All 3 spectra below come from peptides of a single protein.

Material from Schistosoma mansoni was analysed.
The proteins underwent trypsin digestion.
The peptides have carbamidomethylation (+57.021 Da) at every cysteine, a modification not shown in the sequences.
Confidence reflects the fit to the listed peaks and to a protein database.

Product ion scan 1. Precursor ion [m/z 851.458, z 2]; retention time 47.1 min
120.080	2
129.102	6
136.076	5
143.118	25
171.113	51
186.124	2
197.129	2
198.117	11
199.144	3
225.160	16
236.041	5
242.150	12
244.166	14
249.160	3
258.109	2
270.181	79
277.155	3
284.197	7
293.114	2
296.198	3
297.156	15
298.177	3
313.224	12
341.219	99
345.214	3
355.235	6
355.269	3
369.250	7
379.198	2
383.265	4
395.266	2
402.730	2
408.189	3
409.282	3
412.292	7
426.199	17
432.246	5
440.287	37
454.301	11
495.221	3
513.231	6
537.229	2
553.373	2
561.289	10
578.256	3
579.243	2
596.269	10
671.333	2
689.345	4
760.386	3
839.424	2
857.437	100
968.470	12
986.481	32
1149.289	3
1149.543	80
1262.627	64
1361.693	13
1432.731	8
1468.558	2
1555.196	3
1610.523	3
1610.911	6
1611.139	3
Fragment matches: 244.166: y2, 345.214: y3, 432.246: y4, 561.289: y5, 689.345: y6, 760.386: y7, 857.437: y8, 986.481: y9, 1149.543: y10, 1262.627: y11, 1361.693: y12, 1432.731: y13, 171.113: b2, 270.181: b3, 341.219: b4, 440.287: b5, 553.373: b6, 129.102: y1-H2O, 671.333: y6-H2O, 839.424: y8-H2O, 968.470: y9-H2O, 143.118: a2, 313.224: a4, 412.292: a5, 199.144: internal VV, 249.160: internal IY-CO, 258.109: internal QE, 277.155: internal IY, 284.197: internal AVI, 293.114: internal YE, 297.156: internal PAQ, 369.250: internal VVAV, 383.265: internal VAVI, 426.199: internal EPAQ, 513.231: internal PAQES, 136.076: imm(Y)
Proposed peptides:
- AVVAVIYEPAQESTPK (0.99)

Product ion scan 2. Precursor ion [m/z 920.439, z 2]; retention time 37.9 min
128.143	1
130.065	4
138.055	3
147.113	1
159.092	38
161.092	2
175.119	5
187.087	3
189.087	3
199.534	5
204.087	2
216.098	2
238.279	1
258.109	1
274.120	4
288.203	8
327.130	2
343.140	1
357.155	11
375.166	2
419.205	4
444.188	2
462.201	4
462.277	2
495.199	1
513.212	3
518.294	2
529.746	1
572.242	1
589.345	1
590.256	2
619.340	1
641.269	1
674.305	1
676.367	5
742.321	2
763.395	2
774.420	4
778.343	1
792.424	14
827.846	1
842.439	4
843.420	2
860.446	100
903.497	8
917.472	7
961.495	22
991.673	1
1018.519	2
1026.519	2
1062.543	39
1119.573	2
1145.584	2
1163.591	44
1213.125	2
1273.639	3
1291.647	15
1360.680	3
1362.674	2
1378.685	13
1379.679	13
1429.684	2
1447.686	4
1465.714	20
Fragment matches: 175.119: y1, 288.203: y2, 518.294: y4, 619.340: y5, 676.367: y6, 763.395: y7, 860.446: y8, 961.495: y9, 1062.543: y10, 1163.591: y11, 1291.647: y12, 1378.685: y13, 1465.714: y14, 189.087: b2, 375.166: b3, 462.201: b4, 778.343: b7, 842.439: y8-H2O, 843.420: y8-NH3, 1145.584: y11-H2O, 1273.639: y12-H2O, 1360.680: y13-H2O, 357.155: b3-H2O, 444.188: b4-H2O, 161.092: a2, 216.098: internal SQ, 274.120: internal WS, 159.092: imm(W), 1379.679: y13 M+1
Proposed peptides:
- STWSSQTTTPSGTTELR (0.99)

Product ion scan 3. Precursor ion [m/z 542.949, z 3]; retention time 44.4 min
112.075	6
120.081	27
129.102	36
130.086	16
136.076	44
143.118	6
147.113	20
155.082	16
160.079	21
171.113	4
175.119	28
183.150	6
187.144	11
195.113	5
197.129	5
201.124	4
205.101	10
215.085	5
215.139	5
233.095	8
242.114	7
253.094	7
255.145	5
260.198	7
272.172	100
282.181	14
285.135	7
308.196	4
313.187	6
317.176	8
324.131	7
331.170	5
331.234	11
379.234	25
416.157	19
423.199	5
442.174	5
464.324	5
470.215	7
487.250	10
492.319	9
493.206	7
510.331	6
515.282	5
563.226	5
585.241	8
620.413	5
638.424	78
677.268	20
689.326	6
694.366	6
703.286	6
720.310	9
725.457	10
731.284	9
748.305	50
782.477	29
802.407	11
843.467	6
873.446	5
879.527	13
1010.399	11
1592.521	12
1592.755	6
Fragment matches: 147.113: y1, 260.198: y2, 331.234: y3, 638.424: y6, 725.457: y7, 782.477: y8, 879.527: y9, 416.157: b3, 563.226: b4, 677.268: b5, 748.305: b6, 129.102: y1-H2O, 130.086: y1-NH3, 731.284: b6-NH3, 720.310: a6, 155.082: internal PG, 195.113: internal PP, 242.114: internal PGS, 253.094: internal DH, 282.181: internal PLA, 285.135: internal HF, 308.196: internal PPL, 379.234: internal PPLA, 470.215: internal HFNA, 492.319: internal PPLAI, 120.081: imm(F), 136.076: imm(Y)
Proposed peptides:
- YDHFNAPGSPPLAIK (0.99)

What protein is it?
Nuclear protein localization, putative (C4Q7T4).

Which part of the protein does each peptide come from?
YDHFNAPGSPPLAIK (260-274), AVVAVIYEPAQESTPK (275-290), STWSSQTTTPSGTTELR (644-660).

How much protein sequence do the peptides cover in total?
48 of 692 residues, which is 7%.